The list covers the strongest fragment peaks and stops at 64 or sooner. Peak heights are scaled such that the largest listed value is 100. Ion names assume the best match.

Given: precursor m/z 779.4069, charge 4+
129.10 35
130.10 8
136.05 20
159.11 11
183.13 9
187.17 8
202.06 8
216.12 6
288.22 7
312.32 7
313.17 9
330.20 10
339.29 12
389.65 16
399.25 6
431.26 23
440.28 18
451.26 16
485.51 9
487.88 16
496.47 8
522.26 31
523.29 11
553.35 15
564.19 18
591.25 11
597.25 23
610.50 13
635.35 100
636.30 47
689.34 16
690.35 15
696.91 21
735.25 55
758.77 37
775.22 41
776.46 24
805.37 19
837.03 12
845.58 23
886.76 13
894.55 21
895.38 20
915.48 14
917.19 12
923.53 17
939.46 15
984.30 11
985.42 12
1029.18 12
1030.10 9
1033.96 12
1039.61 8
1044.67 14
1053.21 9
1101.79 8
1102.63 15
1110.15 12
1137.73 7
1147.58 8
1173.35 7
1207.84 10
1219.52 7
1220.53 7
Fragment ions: 288.22 [y2 +IR] | 451.26 [y3 +Y] | 522.26 [y4 +A] | 635.35 [y5 +I] | 202.06 [b2 +NS] | 330.20 [b3 +K] | 339.29 [b6 2+ +PIH] | 389.65 [b7 2+ +T] | 440.28 [b8 2+ +T] | 553.35 [b10 2+ +IL] | 610.50 [b11 2+ +N] | 845.58 [b15 2+] | 564.19 [b15 3+] | 597.25 [b16 3+ +V] | 1044.67 [b19 2+ +IGE] | 696.91 [b19 3+] | 735.25 [b20 3+ +D] | 1137.73 [b21 2+ +A] | 758.77 [b21 3+] | 1173.35 [b22 2+ +A] | 312.32 [b3-H2O] | 313.17 [b3-NH3] | 399.25 [a4] | 775.22 [prec-H2O 4+] | 136.05 [immonium Y] | 636.30 [y5 13C]
Proposed peptides:
- NSKPIHTTILNPHVHVIGEDAAC(diox)IAYIR | fairly confident, 85%
- another sequence or form | doubtful, 15%
Modified residues: dioxidation on C23
Elemental formula: C137H220N40O41S
Error: -3.1 ppm
Intensity explained: 54%

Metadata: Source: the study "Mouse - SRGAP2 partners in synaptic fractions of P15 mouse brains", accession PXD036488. Species: Mus musculus. The study identifies proteins that form complexes with SRGAP2 in developing synapses. Sample details: strain: Swiss; material: brain synaptic membrane fraction; time: postnatal day 15; extract: co-immunoprecipitation, on-bead tryptic digest. Digestion enzyme: trypsin. The measurements used Orbitrap Fusion as the mass spectrometer and HCD for fragmentation. Fragment tolerance: 0.5 m/z.